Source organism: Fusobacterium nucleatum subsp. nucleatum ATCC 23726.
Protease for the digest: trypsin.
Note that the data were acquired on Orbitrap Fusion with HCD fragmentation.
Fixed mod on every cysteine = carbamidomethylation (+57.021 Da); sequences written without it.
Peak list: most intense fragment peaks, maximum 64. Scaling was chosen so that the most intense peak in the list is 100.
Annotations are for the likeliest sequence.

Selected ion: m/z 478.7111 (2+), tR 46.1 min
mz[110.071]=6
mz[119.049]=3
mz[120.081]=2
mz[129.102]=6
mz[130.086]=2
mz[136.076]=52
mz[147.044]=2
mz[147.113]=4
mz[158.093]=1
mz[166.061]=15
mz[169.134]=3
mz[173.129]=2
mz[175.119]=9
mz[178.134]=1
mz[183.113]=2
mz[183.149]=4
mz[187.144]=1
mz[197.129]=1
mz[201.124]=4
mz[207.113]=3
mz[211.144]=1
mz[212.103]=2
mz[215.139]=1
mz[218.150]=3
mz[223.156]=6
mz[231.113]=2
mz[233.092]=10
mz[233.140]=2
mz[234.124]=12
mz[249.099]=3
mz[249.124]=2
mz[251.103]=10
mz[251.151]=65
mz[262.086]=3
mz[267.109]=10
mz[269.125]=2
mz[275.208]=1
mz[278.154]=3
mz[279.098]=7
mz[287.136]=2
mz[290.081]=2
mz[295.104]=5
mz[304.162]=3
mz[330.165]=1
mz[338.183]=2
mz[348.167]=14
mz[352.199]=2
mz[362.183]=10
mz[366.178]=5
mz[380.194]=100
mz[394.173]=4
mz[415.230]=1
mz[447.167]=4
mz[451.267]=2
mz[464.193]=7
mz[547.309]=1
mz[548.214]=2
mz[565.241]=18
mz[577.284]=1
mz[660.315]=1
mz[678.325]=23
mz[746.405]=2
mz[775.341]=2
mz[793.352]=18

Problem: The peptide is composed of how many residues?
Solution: The peptide is 7 residues long.

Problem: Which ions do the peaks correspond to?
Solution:
175.119: y1 +R
304.162: y2 +E
464.193: y3 +C
565.241: y4 +T
678.325: y5 +L
793.352: y6 +D
279.098: b2 +YD
158.093: y1-NH3
287.136: y2-NH3
447.167: y3-NH3
548.214: y4-NH3
660.315: y5-H2O
775.341: y6-H2O
251.103: a2
330.165: int DLT
136.076: imm(Y)

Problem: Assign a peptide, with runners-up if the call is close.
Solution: YDLTCER
Estimated probability: 99%

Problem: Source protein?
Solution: ATP synthase gamma chain (atpG, Q8RGE1), residues 180 to 186.

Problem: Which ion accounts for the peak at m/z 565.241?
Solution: The ion y4 gives the peak at m/z 565.241; it corresponds to the last 4 residues (TCER), charge 1+.